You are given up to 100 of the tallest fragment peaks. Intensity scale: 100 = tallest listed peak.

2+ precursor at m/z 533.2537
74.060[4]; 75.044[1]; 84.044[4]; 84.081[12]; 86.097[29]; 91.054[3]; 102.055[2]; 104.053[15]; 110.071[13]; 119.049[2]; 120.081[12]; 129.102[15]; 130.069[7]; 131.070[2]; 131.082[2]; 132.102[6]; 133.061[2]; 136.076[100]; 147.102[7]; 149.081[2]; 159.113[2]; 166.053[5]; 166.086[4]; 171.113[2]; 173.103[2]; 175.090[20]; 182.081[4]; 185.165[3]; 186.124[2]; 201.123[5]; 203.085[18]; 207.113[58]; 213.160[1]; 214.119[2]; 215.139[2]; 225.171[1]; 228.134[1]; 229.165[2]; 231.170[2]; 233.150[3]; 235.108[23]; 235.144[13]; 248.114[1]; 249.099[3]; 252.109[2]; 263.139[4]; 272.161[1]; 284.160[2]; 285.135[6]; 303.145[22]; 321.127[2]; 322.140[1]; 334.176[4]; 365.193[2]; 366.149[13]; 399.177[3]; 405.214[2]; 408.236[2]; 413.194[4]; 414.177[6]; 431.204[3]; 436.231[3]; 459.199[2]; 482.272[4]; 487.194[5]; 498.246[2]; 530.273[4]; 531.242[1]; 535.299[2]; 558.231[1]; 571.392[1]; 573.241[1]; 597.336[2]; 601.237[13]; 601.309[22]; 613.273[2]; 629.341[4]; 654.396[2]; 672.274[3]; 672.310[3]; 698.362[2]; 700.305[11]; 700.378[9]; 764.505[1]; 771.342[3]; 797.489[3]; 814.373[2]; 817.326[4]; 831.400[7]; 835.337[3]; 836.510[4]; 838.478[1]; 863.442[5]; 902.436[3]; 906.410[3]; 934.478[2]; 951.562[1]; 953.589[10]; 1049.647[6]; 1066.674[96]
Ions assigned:
136.076 → imm. Y
207.113 → a2
86.097 → imm. L/I
235.108 → b2
110.071 → imm. H
120.081 → imm. F
831.400 → y7
132.102 → y1
487.194 → internal-SDFH
817.326 → b7-H2O
482.272 → y4
629.341 → y5
835.337 → b7
902.436 → y8
399.177 → internal-FHN
498.246 → internal-FHNV
814.373 → y7-NH3
231.170 → y2
213.160 → y2-H2O
322.140 → b3
Sequence: YASDFHNVL [near certain, 99%]
Chemical formula: C49H68N12O15
Calculated mass: 1064.4927 Da
Precursor error: +0.1 ppm
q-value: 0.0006
Measured neutral mass: 1064.493 Da
Residues the ladder does not order: H6-N7
Likely interfering peptide: MAYVAVQHF, 2+, precursor 533.26. Ions: y1 166.086, b2 203.085, y2 303.145, b3 366.149, y3 431.204, y4 530.273, y5 601.309, y6 700.378, y7 863.442, y8 934.478

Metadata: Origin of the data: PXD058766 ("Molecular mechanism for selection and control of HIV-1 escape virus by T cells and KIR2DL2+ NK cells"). Species in the dataset: Homo sapiens and Human immunodeficiency virus 1. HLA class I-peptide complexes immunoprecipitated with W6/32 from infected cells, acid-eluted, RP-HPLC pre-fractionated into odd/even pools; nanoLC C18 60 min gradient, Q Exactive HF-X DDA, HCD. The sample: strain: CD4.221-C*12:02; material: B lymphoblastoid cells; treatment: HIV-1 NL4-3 PolV472A infection; genotype: virus Pol V472A mutant; time: 3 days post infection; extract: HLA class I peptides (W6/32 immunoprecipitation); fraction: even fraction pool. Protease treatment was omitted before the peptides were measured.